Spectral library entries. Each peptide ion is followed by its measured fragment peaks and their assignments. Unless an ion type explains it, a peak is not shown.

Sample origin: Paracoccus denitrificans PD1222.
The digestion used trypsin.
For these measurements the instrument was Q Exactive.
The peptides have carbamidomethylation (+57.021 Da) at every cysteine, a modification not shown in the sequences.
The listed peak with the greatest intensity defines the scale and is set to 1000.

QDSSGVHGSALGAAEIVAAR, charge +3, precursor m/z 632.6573
1350.5909/104 = b15-17
1221.5612/73 = b14-17
1185.6566/186 = y13
1150.5150/199 = b13-17
1128.6377/87 = y12
1079.4777/376 = b12-17
1041.6075/73 = y11
1039.4901/163 = b11
1022.4591/150 = b11-17
970.5690/204 = y10
926.3989/69 = b10
857.4848/944 = y9
838.3350/150 = b9-17
826.9407/108 = y18^2+
800.4623/228 = y8
729.4261/758 = y7
694.2784/100 = b7-17
661.8656/118 = y14^2+
658.3896/854 = y6
584.2729/72 = b13^2+
575.7681/119 = b13-18^2+ iso1
575.2697/116 = b13-18^2+
556.2383/153 = b6-18
540.2480/191 = b12-18^2+ iso1
539.7505/184 = b12-18^2+
529.3464/888 = y5
511.2401/106 = b11-18^2+
454.6974/362 = b10-18^2+
419.1782/249 = b9-18^2+
416.2622/1000 = y4
375.6629/115 = b8-18^2+
347.1513/114 = b7-18^2+
317.1935/484 = y3
300.1665/69 = y3-17
246.1561/143 = y2
244.0930/174 = b2
227.0664/82 = b2-17
226.0819/88 = b2-18
216.0979/87 = a2
201.0869/208 = int. AE
200.1028/94 = int. GAA
175.1192/404 = y1
143.0817/86 = int. AA
How sure: 0.99